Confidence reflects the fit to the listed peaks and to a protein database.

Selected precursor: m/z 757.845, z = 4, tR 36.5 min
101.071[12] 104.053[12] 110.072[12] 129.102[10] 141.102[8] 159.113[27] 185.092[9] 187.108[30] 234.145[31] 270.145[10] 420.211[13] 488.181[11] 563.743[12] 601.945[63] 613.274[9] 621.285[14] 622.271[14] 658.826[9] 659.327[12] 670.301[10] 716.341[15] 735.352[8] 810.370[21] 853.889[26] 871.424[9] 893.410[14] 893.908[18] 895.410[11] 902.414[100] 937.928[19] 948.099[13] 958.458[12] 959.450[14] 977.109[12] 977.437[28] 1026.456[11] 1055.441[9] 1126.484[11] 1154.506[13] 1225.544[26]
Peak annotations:
234.145	y2 +SK
420.211	y4 +GE
621.285	y6 +SN
871.424	y8 +HL
958.458	y9 +S
658.826	y13++
716.341	y14++ +N[Deamidated]
810.370	y16++ +GM
853.889	y17++ +S
902.414	y18++ +P
601.945	y18+++
937.928	y19++ +A
948.099	y27+++
977.109	y28+++ +S
187.108	b2 +VS
670.301	b6
895.410	b8 +PQ
1026.456	b9 +M
1154.506	b10 +Q
1225.544	b11 +A
613.274	b11++
129.102	y1-H2O
893.410	y18-H2O++
893.908	y18-NH3++
270.145	b3-H2O
159.113	a2
185.092	PS internal
488.181	PSGMN[Deamidated] internal
101.071	immonium Q
104.053	immonium M
110.072	immonium H
659.327	y13++ isotope
977.437	y28+++ isotope
Candidate: VSTMNHPQMQAPSGMN[Deamidated]GTSLSHLSNGESK [favoured, 75%] or VSTMNHPQMQAPSGMNGTSLSHLSN[Deamidated]GESK [outside chance, 25%]
Positional isomers that this scan does not fully resolve.
Protein: Trinucleotide repeat-containing gene 6A protein (TNRC6A, Q8NDV7) | Protein positions: 485-513 | Taxon: Homo sapiens

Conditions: The sample material stems from Homo sapiens. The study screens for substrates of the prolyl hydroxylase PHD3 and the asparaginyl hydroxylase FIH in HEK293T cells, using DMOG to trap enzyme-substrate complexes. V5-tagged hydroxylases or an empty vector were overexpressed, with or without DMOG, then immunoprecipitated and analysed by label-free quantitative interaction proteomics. Sample conditions: strain: HEK293T; medium: DMEM with 10% fetal calf serum and 2 mM glutamine; method: Q Exactive, HCD, label-free. Proteins were proteolysed with trypsin. Frag. method: HCD.